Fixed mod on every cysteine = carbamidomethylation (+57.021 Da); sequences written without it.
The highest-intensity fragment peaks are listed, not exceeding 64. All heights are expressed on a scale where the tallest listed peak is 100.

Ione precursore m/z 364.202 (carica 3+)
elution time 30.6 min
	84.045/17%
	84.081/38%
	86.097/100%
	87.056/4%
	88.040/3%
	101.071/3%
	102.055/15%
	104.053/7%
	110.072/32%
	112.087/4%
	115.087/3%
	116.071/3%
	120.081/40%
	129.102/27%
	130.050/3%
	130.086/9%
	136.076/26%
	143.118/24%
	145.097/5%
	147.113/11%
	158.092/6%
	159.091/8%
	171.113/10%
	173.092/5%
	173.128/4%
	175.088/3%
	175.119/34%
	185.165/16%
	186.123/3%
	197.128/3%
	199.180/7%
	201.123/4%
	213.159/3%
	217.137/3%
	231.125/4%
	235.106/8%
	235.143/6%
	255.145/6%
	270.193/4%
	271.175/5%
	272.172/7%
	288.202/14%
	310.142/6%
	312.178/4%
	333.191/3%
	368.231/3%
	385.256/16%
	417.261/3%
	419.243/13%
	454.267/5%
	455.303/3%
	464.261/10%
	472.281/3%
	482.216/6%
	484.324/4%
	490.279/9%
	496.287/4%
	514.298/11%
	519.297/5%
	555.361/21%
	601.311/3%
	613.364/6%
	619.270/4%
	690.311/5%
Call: KLETEAMLR
Estimated probability: 0.99
Mods: none
Elemental formula: C46H83N13O15S
Matched intensity: 39%
Measured neutral mass: 1089.584 Da
Order not fixed by the main ion series: K1-E5
Peak assignments:
	84.045/17% [imm E-H2O]
	84.081/38% [imm K-NH3]
	86.097/100% [imm L/I]
	87.056/4% [?]
	88.040/3% [?]
	101.071/3% [?]
	102.055/15% [imm E]
	104.053/7% [imm M]
	110.072/32% [?]
	112.087/4% [imm R-NH3]
	115.087/3% [?]
	116.071/3% [?]
	120.081/40% [?]
	129.102/27% [?]
	130.050/3% [?]
	130.086/9% [?]
	136.076/26% [?]
	143.118/24% [?]
	145.097/5% [?]
	147.113/11% [?]
	158.092/6% [y1-NH3]
	159.091/8% [?]
	171.113/10% [?]
	173.092/5% [?]
	173.128/4% [?]
	175.088/3% [?]
	175.119/34% [y1]
	185.165/16% [?]
	186.123/3% [?]
	197.128/3% [?]
	199.180/7% [?]
	201.123/4% [?]
	213.159/3% [?]
	217.137/3% [?]
	231.125/4% [?]
	235.106/8% [?]
	235.143/6% [?]
	255.145/6% [?]
	270.193/4% [y2-H2O]
	271.175/5% [y2-NH3]
	272.172/7% [?]
	288.202/14% [y2]
	310.142/6% [?]
	312.178/4% [?]
	333.191/3% [?]
	368.231/3% [?]
	385.256/16% [?]
	417.261/3% [?]
	419.243/13% [y3]
	454.267/5% [b4-H2O]
	455.303/3% [?]
	464.261/10% [?]
	472.281/3% [?]
	482.216/6% [?]
	484.324/4% [?]
	490.279/9% [y4]
	496.287/4% [?]
	514.298/11% [?]
	519.297/5% [?]
	555.361/21% [?]
	601.311/3% [?]
	613.364/6% [?]
	619.270/4% [?]
	690.311/5% [?]

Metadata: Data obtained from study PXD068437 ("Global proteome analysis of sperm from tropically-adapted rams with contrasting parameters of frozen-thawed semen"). Sample from Ovis aries. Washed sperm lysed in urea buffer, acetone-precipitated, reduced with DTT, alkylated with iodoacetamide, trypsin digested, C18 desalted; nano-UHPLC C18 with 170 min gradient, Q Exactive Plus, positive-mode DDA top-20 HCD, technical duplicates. Digestion: trypsin. The mass spectrometer used for acquisition was Q Exactive Plus.